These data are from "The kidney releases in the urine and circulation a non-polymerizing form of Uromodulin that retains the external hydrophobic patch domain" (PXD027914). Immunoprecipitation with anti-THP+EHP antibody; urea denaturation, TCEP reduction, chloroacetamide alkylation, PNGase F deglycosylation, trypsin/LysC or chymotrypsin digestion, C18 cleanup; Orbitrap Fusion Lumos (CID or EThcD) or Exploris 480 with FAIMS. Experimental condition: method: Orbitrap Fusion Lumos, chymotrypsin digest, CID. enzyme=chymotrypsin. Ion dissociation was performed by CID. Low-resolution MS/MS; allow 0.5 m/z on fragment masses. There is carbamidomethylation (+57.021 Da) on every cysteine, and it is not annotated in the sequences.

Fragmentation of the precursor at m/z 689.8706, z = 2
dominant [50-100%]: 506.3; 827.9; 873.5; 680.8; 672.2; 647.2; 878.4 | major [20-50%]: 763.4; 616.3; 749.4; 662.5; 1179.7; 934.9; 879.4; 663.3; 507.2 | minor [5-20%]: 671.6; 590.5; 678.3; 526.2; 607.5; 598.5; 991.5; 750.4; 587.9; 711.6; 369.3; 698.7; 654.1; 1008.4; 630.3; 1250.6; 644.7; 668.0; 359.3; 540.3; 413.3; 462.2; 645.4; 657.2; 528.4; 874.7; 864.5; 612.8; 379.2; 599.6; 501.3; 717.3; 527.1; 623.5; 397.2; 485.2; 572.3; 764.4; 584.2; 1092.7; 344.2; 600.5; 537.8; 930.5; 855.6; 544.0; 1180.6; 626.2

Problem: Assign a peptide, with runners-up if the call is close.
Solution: KASTLESGVPSRF
Reliability: firm

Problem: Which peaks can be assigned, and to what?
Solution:
506.3	y4
873.5	b9
680.8	precursor-18^2+
878.4	y8
749.4	y7
662.5	y6
1179.7	y11
879.4	y8 iso1
507.2	y4 iso1
590.5	y11^2+
991.5	y9
750.4	y7 iso1
630.3	b6
1250.6	y12
645.4	y6-17
874.7	b9 iso1
501.3	b5
1092.7	y10
855.6	b9-18
1180.6	y11 iso1
626.2	y12^2+

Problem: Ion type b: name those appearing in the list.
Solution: b5, b6 and b9.

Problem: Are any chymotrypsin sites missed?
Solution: The chain stayed uncut after L5, which makes 1.